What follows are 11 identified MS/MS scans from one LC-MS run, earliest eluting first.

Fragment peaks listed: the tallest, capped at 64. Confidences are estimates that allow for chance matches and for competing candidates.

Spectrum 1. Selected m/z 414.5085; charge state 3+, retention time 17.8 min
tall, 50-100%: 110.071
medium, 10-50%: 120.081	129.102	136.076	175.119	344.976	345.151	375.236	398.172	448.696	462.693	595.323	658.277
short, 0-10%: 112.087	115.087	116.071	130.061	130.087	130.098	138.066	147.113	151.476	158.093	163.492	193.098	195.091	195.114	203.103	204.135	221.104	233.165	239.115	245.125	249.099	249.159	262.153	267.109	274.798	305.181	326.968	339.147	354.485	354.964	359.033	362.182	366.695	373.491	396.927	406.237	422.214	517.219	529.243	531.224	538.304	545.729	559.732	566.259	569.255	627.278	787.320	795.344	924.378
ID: DGQPYDM[Oxidation]GGSAK
How sure: strong
Peak annotations:
y1: 147.113
y3: 305.181
y6: 566.259
b4: 398.172
y1-H2O: 129.102
y1-NH3: 130.087
y9-NH3: 924.378
y9-NH3^2+: 462.693
imm Y: 136.076

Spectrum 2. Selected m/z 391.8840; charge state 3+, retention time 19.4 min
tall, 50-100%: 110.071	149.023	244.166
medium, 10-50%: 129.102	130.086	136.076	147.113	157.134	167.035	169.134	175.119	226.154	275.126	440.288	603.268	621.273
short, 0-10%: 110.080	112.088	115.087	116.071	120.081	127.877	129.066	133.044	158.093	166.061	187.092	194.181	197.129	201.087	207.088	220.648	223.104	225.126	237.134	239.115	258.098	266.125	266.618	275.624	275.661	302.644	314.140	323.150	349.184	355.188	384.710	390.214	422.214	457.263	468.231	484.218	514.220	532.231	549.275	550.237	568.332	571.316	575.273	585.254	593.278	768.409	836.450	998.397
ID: HHTSSAIPVPK
How sure: very strong
Peak annotations:
y1: 147.113
y2: 244.166
y4: 440.288
y4^2+: 220.648
b2: 275.126
b5: 550.237
b5^2+: 275.624
b6: 621.273
y1-H2O: 129.102
y1-NH3: 130.086
y2-H2O: 226.154
b4-H2O^2+: 223.104
b5-H2O: 532.231
b5-H2O^2+: 266.618
b6-H2O: 603.268
a6: 593.278
int PV-CO: 169.134
int PV: 197.129
int HT: 239.115
imm H: 110.071

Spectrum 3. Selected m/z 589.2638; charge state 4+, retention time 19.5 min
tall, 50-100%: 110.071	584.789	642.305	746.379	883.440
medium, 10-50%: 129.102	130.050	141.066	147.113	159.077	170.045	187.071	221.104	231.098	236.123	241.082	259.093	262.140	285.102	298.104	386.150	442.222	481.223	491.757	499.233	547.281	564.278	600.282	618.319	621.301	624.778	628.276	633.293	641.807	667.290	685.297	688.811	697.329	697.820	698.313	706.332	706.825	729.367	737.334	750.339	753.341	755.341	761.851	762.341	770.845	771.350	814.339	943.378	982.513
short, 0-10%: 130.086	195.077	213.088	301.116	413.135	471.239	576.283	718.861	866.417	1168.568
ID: HM[Oxidation]TLEGEEENGEVHQAREDK
How sure: very strong
Peak annotations:
y1: 147.113
y2: 262.140
y4: 547.281
y5: 618.319
y6: 746.379
y7: 883.440
y7^2+: 442.222
y8: 982.513
y8^2+: 491.757
y10: 1168.568
y10^2+: 584.789
y11^2+: 641.807
y12^2+: 706.332
y13^2+: 770.845
b2: 285.102
b3: 386.150
b4: 499.233
b5: 628.276
b6: 685.297
b7: 814.339
b8: 943.378
y1-H2O: 129.102
y1-NH3: 130.086
y7-NH3: 866.417
y10-NH3^2+: 576.283
y11-NH3^2+: 633.293
y12-H2O^2+: 697.329
y12-NH3^2+: 697.820
y13-H2O^2+: 761.851
y13-NH3^2+: 762.341
b2-CH4SO: 221.104
b4-H2O: 481.223
b5-CH4SO: 564.278
b6-CH4SO: 621.301
b6-H2O: 667.290
b7-CH4SO: 750.339
a4: 471.239
a5: 600.282
int EG-CO: 159.077
int EG: 187.071
int EE-CO: 231.098
int EE-H2O: 241.082
int EE: 259.093
int ENG: 301.116
imm H: 110.071
y13^2+ 13C: 771.350

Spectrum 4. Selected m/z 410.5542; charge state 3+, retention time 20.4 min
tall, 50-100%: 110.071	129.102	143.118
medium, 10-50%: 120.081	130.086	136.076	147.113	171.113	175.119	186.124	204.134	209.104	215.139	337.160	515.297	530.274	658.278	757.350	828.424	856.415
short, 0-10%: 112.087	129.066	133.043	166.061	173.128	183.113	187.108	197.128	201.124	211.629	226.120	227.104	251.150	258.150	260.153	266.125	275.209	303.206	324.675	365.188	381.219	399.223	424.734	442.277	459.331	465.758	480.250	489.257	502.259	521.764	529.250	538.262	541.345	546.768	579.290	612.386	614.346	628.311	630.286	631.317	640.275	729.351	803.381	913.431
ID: GLENREEVVGK
How sure: very strong
Peak annotations:
y1: 147.113
y2: 204.134
y3: 303.206
y8^2+: 465.758
y9^2+: 530.274
b2: 171.113
y1-H2O: 129.102
y1-NH3: 130.086
y2-H2O: 186.124
y2-NH3: 187.108
y9-NH3^2+: 521.764
a2: 143.118
imm R-NH3: 112.087

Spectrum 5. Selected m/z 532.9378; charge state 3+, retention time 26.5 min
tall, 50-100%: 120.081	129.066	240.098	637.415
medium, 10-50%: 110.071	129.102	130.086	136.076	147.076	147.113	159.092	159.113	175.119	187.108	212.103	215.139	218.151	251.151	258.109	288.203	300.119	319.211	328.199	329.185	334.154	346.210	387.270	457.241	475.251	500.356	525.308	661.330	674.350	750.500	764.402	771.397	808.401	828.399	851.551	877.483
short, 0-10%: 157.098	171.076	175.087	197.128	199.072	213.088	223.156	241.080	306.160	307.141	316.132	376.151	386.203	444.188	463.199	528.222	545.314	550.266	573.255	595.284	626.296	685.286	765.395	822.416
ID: LHPDYLSPEEIQR
How sure: very strong
Peak annotations:
y1: 175.119
y4: 545.314
y5: 674.350
y6: 771.397
y6^2+: 386.203
b2: 251.151
b5: 626.296
b7-H2O: 808.401
a2: 223.156
imm H: 110.071
imm Y: 136.076

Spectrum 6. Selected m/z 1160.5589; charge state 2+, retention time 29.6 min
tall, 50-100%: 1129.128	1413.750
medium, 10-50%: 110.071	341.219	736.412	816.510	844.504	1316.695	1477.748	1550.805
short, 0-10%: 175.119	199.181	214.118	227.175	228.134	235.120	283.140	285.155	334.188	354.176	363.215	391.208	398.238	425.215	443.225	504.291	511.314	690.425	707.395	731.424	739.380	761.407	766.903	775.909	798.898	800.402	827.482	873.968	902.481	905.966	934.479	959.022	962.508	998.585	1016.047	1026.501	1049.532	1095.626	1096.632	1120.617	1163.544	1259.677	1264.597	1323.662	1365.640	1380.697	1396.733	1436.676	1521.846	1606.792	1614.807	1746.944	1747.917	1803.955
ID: AAAASAAEAGIATTGTEDSDDALLK
How sure: strong
Peak annotations:
y7: 761.407
y11: 1163.544
y12: 1264.597
y13: 1365.640
y14: 1436.676
y16: 1606.792
b3: 214.118
b4: 285.155
b6: 443.225
b5-H2O: 354.176
b6-H2O: 425.215
Another precursor seems to contribute: IINLGPVHPGPLSPEPQPM[Oxidation]GVR/2 at m/z 1161.12, with y1 175.119, b2 227.175, b3 341.219, b8 844.504, b10 998.585, y9 1026.501, b11 1095.626, y13 1380.697, y14 1477.748, b15 1521.846, y15 1614.807

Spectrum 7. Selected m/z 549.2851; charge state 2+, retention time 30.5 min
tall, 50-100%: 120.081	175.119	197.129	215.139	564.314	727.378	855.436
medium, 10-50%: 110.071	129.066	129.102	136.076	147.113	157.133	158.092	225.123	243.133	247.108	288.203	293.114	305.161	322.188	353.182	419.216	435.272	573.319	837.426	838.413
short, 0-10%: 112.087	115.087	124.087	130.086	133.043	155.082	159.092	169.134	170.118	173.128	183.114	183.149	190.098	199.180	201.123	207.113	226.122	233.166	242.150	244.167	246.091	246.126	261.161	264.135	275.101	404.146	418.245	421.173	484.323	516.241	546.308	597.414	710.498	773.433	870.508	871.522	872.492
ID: EIQYEIFR
How sure: very strong
Peak annotations:
y1: 175.119
y2: 322.188
y3: 435.272
y4: 564.314
y5: 727.378
y6: 855.436
b2: 243.133
y1-NH3: 158.092
y2-NH3: 305.161
y3-NH3: 418.245
y4-H2O: 546.308
y6-H2O: 837.426
y6-NH3: 838.413
y6-H2O^2+: 419.216
b2-H2O: 225.123
b3-H2O: 353.182
b4-H2O: 516.241
a2: 215.139
int IF-CO: 233.166
int IQ: 242.150
int IF: 261.161
int YE-H2O: 275.101
int YE: 293.114
int QYE: 421.173
imm R-NH3: 112.087
imm F: 120.081
imm Y: 136.076

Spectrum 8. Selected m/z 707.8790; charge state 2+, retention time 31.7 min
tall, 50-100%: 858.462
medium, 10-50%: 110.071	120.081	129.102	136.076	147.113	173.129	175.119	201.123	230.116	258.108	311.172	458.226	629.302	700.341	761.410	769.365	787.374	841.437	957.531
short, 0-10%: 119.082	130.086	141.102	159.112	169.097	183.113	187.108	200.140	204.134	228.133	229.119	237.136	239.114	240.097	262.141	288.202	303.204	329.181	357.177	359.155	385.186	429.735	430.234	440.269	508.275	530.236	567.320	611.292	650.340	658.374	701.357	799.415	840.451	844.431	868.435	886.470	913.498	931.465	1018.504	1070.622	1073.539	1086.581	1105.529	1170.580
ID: VTQEVPPGVFWR
How sure: very strong
Peak annotations:
y1: 175.119
y6: 761.410
y7: 858.462
y7^2+: 429.735
y8: 957.531
y9: 1086.581
b2: 201.123
b3: 329.181
b4: 458.226
y7-NH3: 841.437
b2-H2O: 183.113
b3-H2O: 311.172
a2: 173.129
int QEV: 357.177
int TQE: 359.155
imm F: 120.081
y7^2+ 13C: 430.234
Another precursor seems to contribute: HTFSGVASVESSSGEAFHVGK/3 at m/z 707.34, with y1 147.113, y2 204.134, b2 239.114, y3 303.204, b5 530.236, b6 629.302, b7 700.341, b8 787.374, y8 844.431, y9 931.465, y11 1105.529

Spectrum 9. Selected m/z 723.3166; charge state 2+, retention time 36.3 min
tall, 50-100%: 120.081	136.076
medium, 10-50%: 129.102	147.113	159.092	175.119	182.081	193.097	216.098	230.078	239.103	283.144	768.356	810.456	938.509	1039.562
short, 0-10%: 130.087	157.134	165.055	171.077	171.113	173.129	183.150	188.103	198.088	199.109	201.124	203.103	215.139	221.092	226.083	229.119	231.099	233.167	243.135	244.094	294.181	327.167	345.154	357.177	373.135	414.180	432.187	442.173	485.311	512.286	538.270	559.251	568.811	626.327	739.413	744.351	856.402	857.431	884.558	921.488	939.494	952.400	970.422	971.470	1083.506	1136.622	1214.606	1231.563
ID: ESGWVENEIYGY
How sure: strong
Peak annotations:
y1: 182.081
y2: 239.103
b5: 559.251
y2-H2O: 221.092
b4-H2O: 442.173
int NEI: 357.177
int ENE: 373.135
imm Y: 136.076
imm W: 159.092

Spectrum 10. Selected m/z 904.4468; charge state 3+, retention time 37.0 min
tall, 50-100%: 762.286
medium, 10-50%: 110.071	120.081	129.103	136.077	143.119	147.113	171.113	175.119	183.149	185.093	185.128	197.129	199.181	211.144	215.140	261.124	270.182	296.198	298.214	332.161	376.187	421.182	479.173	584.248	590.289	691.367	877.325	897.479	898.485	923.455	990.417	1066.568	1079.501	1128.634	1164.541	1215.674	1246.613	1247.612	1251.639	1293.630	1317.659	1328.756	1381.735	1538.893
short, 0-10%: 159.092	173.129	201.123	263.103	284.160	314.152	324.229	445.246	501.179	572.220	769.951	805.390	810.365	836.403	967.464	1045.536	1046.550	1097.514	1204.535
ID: LALPPPTENSSLSSITLLDPGEHYC[Carbamidomethyl]
How sure: strong
Peak annotations:
y3: 479.173
y6: 762.286
y7: 877.325
y8: 990.417
y10: 1204.535
b2: 185.128
b3: 298.214
int PGEH: 421.182
int PGEHY: 584.248
imm H: 110.071
imm Y: 136.077

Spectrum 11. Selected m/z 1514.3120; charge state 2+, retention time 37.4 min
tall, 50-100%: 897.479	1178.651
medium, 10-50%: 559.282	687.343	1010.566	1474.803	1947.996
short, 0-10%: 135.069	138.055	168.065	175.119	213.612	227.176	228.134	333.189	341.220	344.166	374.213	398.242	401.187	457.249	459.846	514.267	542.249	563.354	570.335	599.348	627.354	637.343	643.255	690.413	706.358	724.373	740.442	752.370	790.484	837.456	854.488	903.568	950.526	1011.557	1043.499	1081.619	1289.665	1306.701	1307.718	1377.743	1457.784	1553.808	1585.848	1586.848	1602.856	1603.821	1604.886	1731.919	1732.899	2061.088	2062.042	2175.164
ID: IINLGPVM[Oxidation]LISEEQPAQPALPIQPEGTR
How sure: very strong
Peak annotations:
y1: 175.119
y3: 333.189
y5: 559.282
y6: 687.343
y8: 897.479
y9: 1010.566
y10: 1081.619
y11: 1178.651
y12: 1306.701
y13: 1377.743
y14: 1474.803
y15: 1602.856
y16: 1731.919
y18: 1947.996
y19: 2061.088
y27^2+: 1457.784
b2: 227.176
b3: 341.220
b8: 854.488
b14: 1553.808
y5-NH3: 542.249
y12-NH3: 1289.665
y15-NH3: 1585.848
b7-NH3: 690.413
b8-CH4SO: 790.484
b8-NH3: 837.456
b9-CH4SO: 903.568
b9-NH3: 950.526
int IN: 228.134
int PVM[Oxidation]: 344.166
int M[Oxidation]LI: 374.213
int INLG: 398.242
int GPVM[Oxidation]: 401.187
int PVM[Oxidation]L: 457.249
int PVM[Oxidation]LI: 570.335
y15-NH3 13C: 1586.848

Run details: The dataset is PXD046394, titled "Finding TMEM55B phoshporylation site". Species: Homo sapiens. Sample conditions: strain: U2OS; material: cells; genotype: TMEM55B wild type-GFP expression (adenovirus); treatment: sodium arsenite; dose: 300 µM; time: 2 h; extract: GFP pull-down, gel band, chymotrypsin digest. Instrument used: Orbitrap Fusion Lumos. Fragmentation used: HCD.